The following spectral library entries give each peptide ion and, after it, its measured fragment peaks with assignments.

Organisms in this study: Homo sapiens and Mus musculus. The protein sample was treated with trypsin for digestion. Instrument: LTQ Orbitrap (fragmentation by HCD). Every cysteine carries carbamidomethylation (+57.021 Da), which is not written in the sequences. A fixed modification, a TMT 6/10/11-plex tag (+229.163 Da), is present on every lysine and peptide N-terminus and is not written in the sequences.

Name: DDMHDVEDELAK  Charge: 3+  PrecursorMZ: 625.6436
110.071	44	Imm-H
175.119	3	?
178.345	3	?
178.352	5	?
187.107	7	internal DV-CO
215.102	3	internal DV
230.170	24	tag ion
245.076	5	internal ED
253.093	11	internal HD
269.106	4	internal MH
345.196	6	b_1
350.667	16	?
364.665	25	b_4++
376.275	29	y_1
384.133	7	internal DMH
386.186	15	?
388.239	3	?
408.180	3	?
413.172	4	b_5-H2O++
422.178	100	b_5++
444.265	6	?
447.312	41	y_2
457.715	6	?
460.223	65	b_2
471.712	7	b_6++
536.233	4	b_7++
560.396	18	y_3
563.269	6	a_3
591.263	67	b_3
593.746	8	b_8++
663.312	2	?
671.427	5	y_4-H2O
689.437	11	y_4
700.326	3	a_4
728.322	6	b_4
804.464	10	y_5
843.348	11	b_5
915.495	3	y_6-H2O
933.506	8	y_6
1122.648	4	?
Certainty: 99%

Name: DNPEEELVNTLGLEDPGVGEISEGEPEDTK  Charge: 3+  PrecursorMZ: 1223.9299
155.081	18	internal PG
178.344	6	?
178.350	38	?
187.071	8	internal GE
198.087	6	internal NT-H2O
216.097	9	internal NT
226.154	10	?
227.102	6	internal PE
230.170	24	tag ion
254.149	12	internal PGV
270.108	8	internal DPG
311.171	9	internal PGVG
345.197	15	b_1
376.276	16	y_1
394.208	8	?
407.692	7	?
412.218	6	?
440.213	15	internal PGVGE
459.240	31	b_2
472.213	13	?
477.323	53	y_2
592.350	18	y_3
657.339	7	a_4
685.334	22	b_4
786.383	7	a_5
814.376	38	b_5
818.443	95	y_5
915.423	17	a_6
943.419	100	b_6
1004.507	26	y_7
1028.507	11	a_7
1056.502	75	b_7
1133.550	7	y_8
1155.569	42	b_8
1220.580	22	y_9
1269.611	17	b_9
1333.665	8	y_10
1352.647	9	b_10-H2O
1370.658	6	b_10
1519.728	10	y_12
Certainty: 99%

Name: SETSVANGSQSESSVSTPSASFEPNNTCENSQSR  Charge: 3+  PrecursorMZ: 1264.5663
167.081	24	internal PS-H2O
175.118	23	y_1
185.091	15	internal PS
198.087	13	internal SQ-H2O
199.071	13	internal SE-H2O
207.112	11	?
212.102	16	internal PN
216.097	15	internal SQ
217.081	14	internal SE
230.170	20	tag ion
238.118	24	internal PSA-H2O
256.128	19	internal PSA
262.150	15	y_2
317.202	11	b_1
325.150	15	?
446.244	30	b_2
477.241	19	y_4
488.250	17	?
547.292	33	b_3
591.282	29	y_5
606.329	16	a_4
616.313	26	b_4-H2O
634.323	96	b_4
705.397	35	a_5
715.381	26	b_5-H2O
720.325	16	y_6
733.392	100	b_5
804.429	79	b_6
880.355	22	y_7
918.472	52	b_7
975.493	29	b_8
981.403	18	y_8
1044.515	12	b_9-H2O
1062.526	32	b_9
1095.445	14	y_9
1190.583	17	b_10
1289.521	18	y_11-NH3
1290.518	18	y_11-NH3 isotope
1306.541	89	y_11
1925.807	13	?
Certainty: 99%

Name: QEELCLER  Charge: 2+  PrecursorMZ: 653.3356
116.070	9	?
133.043	28	Imm-C(cam)
158.092	16	y_1-NH3
175.119	100	y_1
178.350	13	?
188.159	8	?
230.170	42	tag ion
243.134	8	internal EL
246.127	16	internal LC-CO
259.092	11	internal EE
269.124	11	?
274.122	17	internal LC
287.135	8	y_2-NH3
304.161	10	y_2
330.234	13	a_1
358.229	20	b_1
400.218	8	y_3-NH3
403.164	11	internal ELC
417.245	9	y_3
459.277	10	a_2
487.272	29	b_2
560.249	10	y_4-NH3
577.275	9	y_4
588.319	17	a_3
616.314	89	b_3
690.358	27	y_5
701.403	12	a_4
729.398	58	b_4
798.419	27	?
819.401	21	y_6
861.433	24	a_5
889.428	46	b_5
948.443	22	y_7
1002.511	8	b_6
1076.500	11	?
1130.511	19	?
1133.522	9	?
1147.538	76	?
1150.548	17	?
1151.545	35	?
Certainty: 99%

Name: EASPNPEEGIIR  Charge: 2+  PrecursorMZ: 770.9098
110.071	31	?
156.113	14	?
158.092	17	y_1-NH3
175.119	92	y_1
178.345	17	?
178.352	28	?
188.159	10	?
199.107	16	internal PE-CO
212.102	32	internal PN
227.102	38	internal PE
230.170	98	tag ion
271.176	27	y_2-NH3
288.203	11	y_2
331.218	40	a_1
356.145	30	internal PEE
359.213	69	b_1
402.255	20	a_2
413.166	33	internal PEEG
430.250	46	b_2
458.308	64	y_4
489.287	26	a_3
498.255	26	?
499.272	13	b_3-H2O
517.281	69	b_3
526.250	18	internal PEEGI
587.350	37	y_5
700.381	19	a_5
728.377	100	b_5
796.417	13	y_7-NH3
813.444	34	y_7
910.460	17	y_8-NH3
954.471	11	b_7
1024.539	46	y_9
1111.569	20	y_10
1140.533	17	b_9
1182.607	41	y_11
1311.649	13	?
1382.685	30	?
1383.686	35	?
1385.693	27	?
Certainty: 99%